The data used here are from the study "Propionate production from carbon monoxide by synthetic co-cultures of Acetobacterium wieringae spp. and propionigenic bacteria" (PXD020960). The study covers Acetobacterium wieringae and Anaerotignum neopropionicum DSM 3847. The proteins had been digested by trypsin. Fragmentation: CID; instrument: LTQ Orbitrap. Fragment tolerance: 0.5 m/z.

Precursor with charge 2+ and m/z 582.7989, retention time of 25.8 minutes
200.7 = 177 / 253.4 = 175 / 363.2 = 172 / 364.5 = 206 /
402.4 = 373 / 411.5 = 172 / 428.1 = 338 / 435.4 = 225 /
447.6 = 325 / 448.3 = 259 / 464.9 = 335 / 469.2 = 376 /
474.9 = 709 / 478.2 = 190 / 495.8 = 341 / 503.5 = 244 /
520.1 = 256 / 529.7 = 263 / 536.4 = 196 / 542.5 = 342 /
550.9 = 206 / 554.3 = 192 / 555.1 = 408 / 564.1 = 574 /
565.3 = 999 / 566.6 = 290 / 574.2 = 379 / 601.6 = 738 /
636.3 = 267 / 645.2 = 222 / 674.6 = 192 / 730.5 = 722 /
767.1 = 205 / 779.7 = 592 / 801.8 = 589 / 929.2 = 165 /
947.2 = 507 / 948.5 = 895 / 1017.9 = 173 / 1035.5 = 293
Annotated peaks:
y4 402.4
y6 +AQ 601.6
y7 +E 730.5
y8 +A 801.8
y9 +F 948.5
y9²⁺ 474.9
b3 +SEF 364.5
b4 +A 435.4
b5 +E 564.1
a5 536.4
p-H2O²⁺ 574.2
Best match: SEFAEAQALAK
Est. probability: 0.99
Molecular formula: C51H81N13O18
Calculated mass: 1163.5823 Da
Error: +0.9 ppm
Bond coverage: 5 of 10
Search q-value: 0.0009
Neutral mass: 1163.583 Da
Order not shown by the fragments: S1-E2, A6-Q7, A8-K11